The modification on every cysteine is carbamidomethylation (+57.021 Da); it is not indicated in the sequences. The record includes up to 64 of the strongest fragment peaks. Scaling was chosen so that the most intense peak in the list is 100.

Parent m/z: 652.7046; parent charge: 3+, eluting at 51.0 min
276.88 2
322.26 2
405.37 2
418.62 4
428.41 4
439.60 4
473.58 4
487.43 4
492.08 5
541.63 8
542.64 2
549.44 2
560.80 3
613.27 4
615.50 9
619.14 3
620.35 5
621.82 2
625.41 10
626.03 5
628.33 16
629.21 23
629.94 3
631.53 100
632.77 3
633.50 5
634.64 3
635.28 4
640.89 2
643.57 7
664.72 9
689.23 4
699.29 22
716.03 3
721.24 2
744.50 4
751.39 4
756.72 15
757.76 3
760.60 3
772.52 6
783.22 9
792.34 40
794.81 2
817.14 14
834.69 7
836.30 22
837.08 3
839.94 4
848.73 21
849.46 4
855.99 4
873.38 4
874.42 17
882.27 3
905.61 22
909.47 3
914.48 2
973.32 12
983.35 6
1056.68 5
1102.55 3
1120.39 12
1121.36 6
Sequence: EALRM[Oxidation]GAEVFHALAAILK (confidence 99%)
Chemical formula: C88H146N24O24S
Calculated mass: 1955.0663 Da
Mass error: +13.1 ppm
Cleavages seen: 9 of 17
Source protein: Enolase (eno, A0A2T5IN80)
Protein positions: 177-194
Taxon: Trichococcus patagoniensis
Precursor neutral mass: 1955.092 Da
Fragment ions:
276.88 2 none
322.26 2 none
405.37 2 none
418.62 4 none
428.41 4 none
439.60 4 none
473.58 4 none
487.43 4 none
492.08 5 none
541.63 8 none
542.64 2 none
549.44 2 none
560.80 3 none
613.27 4 none
615.50 9 none
619.14 3 none
620.35 5 none
621.82 2 none
625.41 10 none
626.03 5 none
628.33 16 y6
629.21 23 b11^2+
629.94 3 none
631.53 100 none
632.77 3 none
633.50 5 none
634.64 3 none
635.28 4 none
640.89 2 none
643.57 7 none
664.72 9 b12^2+
689.23 4 none
699.29 22 y7
716.03 3 none
721.24 2 b13^2+
744.50 4 none
751.39 4 none
756.72 15 b14^2+
757.76 3 none
760.60 3 none
772.52 6 none
783.22 9 b15-H2O^2+
792.34 40 b15^2+
794.81 2 none
817.14 14 none
834.69 7 none
836.30 22 y8
837.08 3 none
839.94 4 none
848.73 21 b16^2+
849.46 4 none
855.99 4 none
873.38 4 none
874.42 17 b8
882.27 3 none
905.61 22 none
909.47 3 none
914.48 2 none
973.32 12 b9
983.35 6 y9
1056.68 5 none
1102.55 3 none
1120.39 12 b10
1121.36 6 b10 isotope

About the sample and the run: The biological material was derived from Trichococcus patagoniensis. Protease used: trypsin. The mass spectrometer used was LTQ Orbitrap, with CID as the fragmentation method. Fragment masses are of low resolution, good to about 0.5 m/z.